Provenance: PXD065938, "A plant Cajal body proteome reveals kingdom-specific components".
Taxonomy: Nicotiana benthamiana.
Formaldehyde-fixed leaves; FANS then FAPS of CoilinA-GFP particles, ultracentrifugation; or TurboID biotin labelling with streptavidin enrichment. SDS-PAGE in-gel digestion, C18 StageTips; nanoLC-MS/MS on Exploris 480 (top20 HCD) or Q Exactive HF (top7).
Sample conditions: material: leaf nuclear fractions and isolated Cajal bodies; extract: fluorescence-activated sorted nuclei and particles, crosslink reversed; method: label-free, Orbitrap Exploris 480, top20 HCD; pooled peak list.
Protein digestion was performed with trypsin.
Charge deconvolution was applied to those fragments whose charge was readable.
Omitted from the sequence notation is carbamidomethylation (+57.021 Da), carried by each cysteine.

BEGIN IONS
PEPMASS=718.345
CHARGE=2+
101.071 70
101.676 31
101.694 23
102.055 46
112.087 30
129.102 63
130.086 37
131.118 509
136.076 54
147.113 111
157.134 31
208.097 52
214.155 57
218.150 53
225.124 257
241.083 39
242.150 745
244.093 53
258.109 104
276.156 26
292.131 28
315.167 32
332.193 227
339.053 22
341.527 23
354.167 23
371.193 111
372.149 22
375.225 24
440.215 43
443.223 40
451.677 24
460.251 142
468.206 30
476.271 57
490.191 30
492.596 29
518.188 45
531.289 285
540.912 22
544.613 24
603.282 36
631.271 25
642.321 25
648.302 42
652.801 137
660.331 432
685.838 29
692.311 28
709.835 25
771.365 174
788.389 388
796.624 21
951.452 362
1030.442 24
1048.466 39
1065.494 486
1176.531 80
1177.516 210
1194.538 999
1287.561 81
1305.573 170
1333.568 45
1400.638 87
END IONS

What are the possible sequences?
LQENYQEAQNAK [near certain, 99%]

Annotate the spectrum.
| m/z | ion |
|---|---|
| 101.071 | immonium Q |
| 102.055 | immonium E |
| 129.102 | y1-H2O |
| 130.086 | y1-NH3 |
| 136.076 | immonium Y |
| 147.113 | y1 |
| 214.155 | a2 |
| 218.150 | y2 |
| 225.124 | b2-NH3 |
| 242.150 | b2 |
| 244.093 | int(EN) |
| 258.109 | int(QE) |
| 292.131 | int(YQ) |
| 315.167 | y3-NH3 |
| 332.193 | y3 |
| 354.167 | b3-NH3 |
| 371.193 | b3 |
| 372.149 | int(QEN) |
| 443.223 | y4-NH3 |
| 460.251 | y4 |
| 468.206 | b4-NH3 |
| 531.289 | y5 |
| 631.271 | b5-NH3 |
| 642.321 | y6-H2O |
| 648.302 | b5 |
| 652.801 | y11-H2O^2 |
| 660.331 | y6 |
| 709.835 | parent-NH3^2 |
| 771.365 | y7-NH3 |
| 788.389 | y7 |
| 951.452 | y8 |
| 1048.466 | y9-NH3 |
| 1065.494 | y9 |
| 1176.531 | y10-H2O |
| 1177.516 | y10-NH3 |
| 1194.538 | y10 |
| 1305.573 | y11-NH3 |

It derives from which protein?
Probable mediator of RNA polymerase II transcription subunit 26c (LOC104234301, A0A1U7X5L1, Nicotiana sylvestris), residues 307 to 318; the same sequence is also encoded elsewhere (other genes: 1).

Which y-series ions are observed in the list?
y1, y2, y3, y4, y5, y6, y7, y8, y9 and y10.

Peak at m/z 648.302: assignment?
The ion b5 accounts for m/z 648.302: the first 5 residues (LQENY), charge 1+.